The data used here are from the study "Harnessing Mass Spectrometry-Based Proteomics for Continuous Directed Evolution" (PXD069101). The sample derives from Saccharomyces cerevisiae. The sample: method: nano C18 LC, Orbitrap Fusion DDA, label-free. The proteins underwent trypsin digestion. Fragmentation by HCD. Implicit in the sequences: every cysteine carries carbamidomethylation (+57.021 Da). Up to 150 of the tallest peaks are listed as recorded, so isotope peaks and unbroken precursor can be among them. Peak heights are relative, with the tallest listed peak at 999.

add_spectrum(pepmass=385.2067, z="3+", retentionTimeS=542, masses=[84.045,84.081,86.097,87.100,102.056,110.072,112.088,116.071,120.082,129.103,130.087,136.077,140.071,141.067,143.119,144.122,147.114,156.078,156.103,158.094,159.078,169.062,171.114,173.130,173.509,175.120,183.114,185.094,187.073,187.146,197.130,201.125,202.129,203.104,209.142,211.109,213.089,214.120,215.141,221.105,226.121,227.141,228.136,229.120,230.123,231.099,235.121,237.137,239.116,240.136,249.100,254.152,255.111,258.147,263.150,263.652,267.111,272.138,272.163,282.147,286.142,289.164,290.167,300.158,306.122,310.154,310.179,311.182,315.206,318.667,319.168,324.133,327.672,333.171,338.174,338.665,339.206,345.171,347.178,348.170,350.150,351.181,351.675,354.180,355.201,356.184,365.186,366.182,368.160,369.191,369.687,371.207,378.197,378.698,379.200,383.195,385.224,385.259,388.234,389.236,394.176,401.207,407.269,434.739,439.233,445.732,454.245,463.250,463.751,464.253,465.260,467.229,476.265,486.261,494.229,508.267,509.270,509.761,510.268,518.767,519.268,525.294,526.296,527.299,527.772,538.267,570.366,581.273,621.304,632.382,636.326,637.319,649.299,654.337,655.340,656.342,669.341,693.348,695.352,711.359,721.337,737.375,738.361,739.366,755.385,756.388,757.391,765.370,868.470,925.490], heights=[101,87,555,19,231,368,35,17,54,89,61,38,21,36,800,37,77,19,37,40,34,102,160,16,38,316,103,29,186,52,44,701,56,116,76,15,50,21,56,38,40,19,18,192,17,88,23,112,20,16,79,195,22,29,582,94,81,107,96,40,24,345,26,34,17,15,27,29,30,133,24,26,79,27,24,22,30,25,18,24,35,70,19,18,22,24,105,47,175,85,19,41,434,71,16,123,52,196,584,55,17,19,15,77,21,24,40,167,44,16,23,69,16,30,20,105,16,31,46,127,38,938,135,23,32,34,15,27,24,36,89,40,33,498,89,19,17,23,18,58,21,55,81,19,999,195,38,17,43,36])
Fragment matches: {"84.05": "immonium E-H2O", "86.10": "immonium L/I", "87.10": "immonium L/I isotope", "102.06": "immonium E", "110.07": "immonium H", "112.09": "immonium R-NH3", "143.12": "int. GI-CO", "144.12": "int. GI-CO isotope", "158.09": "y1-NH3", "159.08": "int. EG-CO", "169.06": "int. EG-H2O", "171.11": "int. GI", "175.12": "y1", "187.07": "int. EG", "187.15": "int. IT-CO", "197.13": "int. IT-H2O", "201.13": "a2", "202.13": "a2 isotope", "203.10": "int. TE-CO", "209.14": "int. HV-CO", "211.11": "b2-H2O", "213.09": "int. TE-H2O", "214.12": "int. VN", "215.14": "int. IT", "229.12": "b2", "230.12": "b2 isotope", "231.10": "int. TE", "237.14": "int. HV", "239.12": "int. EH-CO", "249.10": "int. EH-H2O", "254.15": "int. GIT-H2O", "258.15": "a3", "263.15": "y4++", "263.65": "y4++ isotope", "267.11": "int. EH", "272.14": "y2-NH3", "272.16": "int. GIT", "282.15": "int. EGI-H2O", "286.14": "b3", "289.16": "y2", "290.17": "y2 isotope", "300.16": "int. EGI", "318.67": "y5-H2O++", "319.17": "y5-H2O++ isotope", "327.67": "y5++", "348.17": "int. EHV-H2O", "350.15": "int. TEH-H2O", "351.18": "int. HVN", "366.18": "int. EHV", "368.16": "int. TEH", "369.19": "y6-H2O++", "369.69": "y6-NH3++", "371.21": "y3-NH3", "378.20": "y6++", "378.70": "y6++ isotope", "379.20": "y6++ 2nd isotope", "388.23": "y3", "389.24": "y3 isotope", "401.21": "int. EGIT", "434.74": "y7++", "454.25": "y8-H2O++", "463.25": "y8++", "463.75": "y8++ isotope", "464.25": "y8++ 2nd isotope", "467.23": "int. TEHV", "508.27": "y4-NH3", "509.27": "y4-NH3 isotope", "518.77": "y9-H2O++", "519.27": "y9-H2O++ isotope", "525.29": "y4", "526.30": "y4 isotope", "527.30": "y4 2nd isotope", "527.77": "y9++", "636.33": "y5-H2O", "654.34": "y5", "655.34": "y5 isotope", "656.34": "y5 2nd isotope", "737.38": "y6-H2O", "738.36": "y6-NH3", "739.37": "y6-NH3 isotope", "755.39": "y6", "756.39": "y6 isotope", "757.39": "y6 2nd isotope", "868.47": "y7", "925.49": "y8"}
Candidate: VEGITEHVNR (0.99)
Elemental formula: C48H80N16O17
Calculated mass: 1152.5887 Da
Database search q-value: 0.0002
Species: Saccharomyces cerevisiae
Neutral mass: 1152.598 Da